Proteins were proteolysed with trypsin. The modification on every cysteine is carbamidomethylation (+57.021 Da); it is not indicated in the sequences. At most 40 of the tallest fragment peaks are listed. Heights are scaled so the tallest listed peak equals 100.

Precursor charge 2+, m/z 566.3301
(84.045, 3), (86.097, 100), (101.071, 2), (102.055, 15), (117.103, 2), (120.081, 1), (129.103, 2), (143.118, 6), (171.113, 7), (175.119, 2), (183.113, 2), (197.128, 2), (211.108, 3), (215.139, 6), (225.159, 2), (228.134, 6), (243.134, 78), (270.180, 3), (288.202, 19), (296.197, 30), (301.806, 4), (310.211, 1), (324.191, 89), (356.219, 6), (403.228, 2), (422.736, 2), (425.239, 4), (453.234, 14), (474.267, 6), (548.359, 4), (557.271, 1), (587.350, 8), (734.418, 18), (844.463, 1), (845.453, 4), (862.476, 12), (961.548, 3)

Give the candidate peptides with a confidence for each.
GLVQFIADLR, confident

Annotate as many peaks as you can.
mz,ion
84.045,imm Q-NH3
86.097,imm L/I
101.071,imm Q
120.081,imm F
143.118,a2
171.113,b2
175.119,y1
228.134,internal VQ
270.180,b3
288.202,y2
403.228,y3
422.736,y7-H2O^2
474.267,y4
587.350,y5
734.418,y6
845.453,y7-NH3
862.476,y7
961.548,y8

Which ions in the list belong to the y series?
y1, y2, y3, y4, y5, y6, y7 and y8.

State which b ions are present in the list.
b2 and b3.